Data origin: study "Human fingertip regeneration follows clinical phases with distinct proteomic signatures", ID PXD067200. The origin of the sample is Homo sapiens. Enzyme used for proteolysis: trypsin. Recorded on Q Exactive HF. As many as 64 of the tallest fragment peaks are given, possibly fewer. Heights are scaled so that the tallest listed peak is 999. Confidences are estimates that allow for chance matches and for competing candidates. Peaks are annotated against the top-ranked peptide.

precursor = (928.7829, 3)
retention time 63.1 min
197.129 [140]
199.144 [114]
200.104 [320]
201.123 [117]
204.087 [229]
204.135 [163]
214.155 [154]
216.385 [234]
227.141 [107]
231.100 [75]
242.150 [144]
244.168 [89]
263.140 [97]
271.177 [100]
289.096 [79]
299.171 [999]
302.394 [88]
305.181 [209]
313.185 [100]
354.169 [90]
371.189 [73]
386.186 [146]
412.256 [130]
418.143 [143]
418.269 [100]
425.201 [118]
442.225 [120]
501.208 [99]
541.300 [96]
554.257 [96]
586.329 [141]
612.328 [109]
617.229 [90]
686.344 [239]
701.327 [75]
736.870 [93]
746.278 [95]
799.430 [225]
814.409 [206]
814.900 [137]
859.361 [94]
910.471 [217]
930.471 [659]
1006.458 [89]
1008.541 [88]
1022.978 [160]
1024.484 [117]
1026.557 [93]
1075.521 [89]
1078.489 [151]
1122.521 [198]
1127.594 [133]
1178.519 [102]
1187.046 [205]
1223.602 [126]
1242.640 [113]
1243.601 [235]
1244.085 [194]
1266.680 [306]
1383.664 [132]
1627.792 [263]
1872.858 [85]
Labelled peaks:
ion	m/z
y2 +GK	204.135
y3 +T	305.181
y4 +I	418.269
y6 +H[+15.9949]D	686.344
y7 +I	799.430
y9 +VQ	1026.557
y10 +T	1127.594
y11 +D	1242.640
y14 +PC[+57.0215]K	1627.792
y14^2+	814.409
y17^2+ +C[+57.0215]QE	1022.978
y19^2+ +AQ	1122.521
y20^2+ +E	1187.046
y21^2+ +L	1243.601
b3 +VAQ	299.171
b4 +L	412.256
b5 +E	541.300
b6 +A	612.328
y4-17^2+	201.123
y8-17	910.471
y9-18	1008.541
y18-17^2+	1078.489
y20-17^2+	1178.519
a3	271.177
internal-AQ	200.104
internal-QL-28	214.155
internal-QL	242.150
internal-QC[+57.0215]	289.096
internal-AQL	313.185
internal-QLE	371.189
internal-PC[+57.0215]K	386.186
internal-PC[+57.0215]KDTV	701.327
Proposed peptides:
  VAQLEAQC[+57.0215]QEPC[+57.0215]KDTVQIH[+15.9949]DITGK: 75%